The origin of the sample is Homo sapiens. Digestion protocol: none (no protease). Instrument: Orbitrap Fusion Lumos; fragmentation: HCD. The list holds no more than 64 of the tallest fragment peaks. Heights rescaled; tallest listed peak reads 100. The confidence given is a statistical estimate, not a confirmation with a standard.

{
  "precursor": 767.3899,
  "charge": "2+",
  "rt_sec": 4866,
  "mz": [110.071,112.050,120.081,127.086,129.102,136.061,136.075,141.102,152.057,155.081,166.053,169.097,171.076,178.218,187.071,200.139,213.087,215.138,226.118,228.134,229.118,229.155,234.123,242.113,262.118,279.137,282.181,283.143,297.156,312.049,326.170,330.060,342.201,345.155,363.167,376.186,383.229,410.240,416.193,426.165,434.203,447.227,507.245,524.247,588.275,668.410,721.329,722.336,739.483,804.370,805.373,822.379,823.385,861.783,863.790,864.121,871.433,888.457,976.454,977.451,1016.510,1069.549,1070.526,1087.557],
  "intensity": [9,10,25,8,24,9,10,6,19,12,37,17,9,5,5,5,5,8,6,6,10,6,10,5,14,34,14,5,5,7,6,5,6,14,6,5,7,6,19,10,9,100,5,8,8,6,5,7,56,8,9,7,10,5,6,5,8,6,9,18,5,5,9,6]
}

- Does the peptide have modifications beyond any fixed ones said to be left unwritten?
  Yes. Mods: oxidation on M16.

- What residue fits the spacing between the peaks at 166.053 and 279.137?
  The gap equals 113.084 and corresponds to leucine or isoleucine (L/I), which has a residue mass of 113.084.

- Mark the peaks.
  120.081 [imm F], 141.102 [int AP-CO], 166.053 [y1], 169.097 [int AP], 200.139 [int NL-CO], 215.138 [y2-CH4SO], 226.118 [int GAP], 228.134 [int NL], 234.123 [a2], 262.118 [b2], 279.137 [y2], 282.181 [int PAL], 297.156 [int AGAP], 345.155 [b3-H2O], 363.167 [b3], 383.229 [y4-CH4SO], 416.193 [b4-H2O], 434.203 [b4], 447.227 [y4], 871.433 [b9-NH3], 888.457 [b9], 1016.510 [b11], 1069.549 [b12-H2O], 1070.526 [b12-NH3], 1087.557 [b12]

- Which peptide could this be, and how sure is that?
  NFTAIGGNLAGAPALM[Oxidation], probability 99%

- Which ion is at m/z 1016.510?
  Identity of m/z 1016.510: b11 - the first 11 residues (NFTAIGGNLAG), charge 1+.

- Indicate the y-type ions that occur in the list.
  y1, y2 and y4.

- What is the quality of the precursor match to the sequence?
  m/z (calc) = 767.3901; error = -0.3 ppm.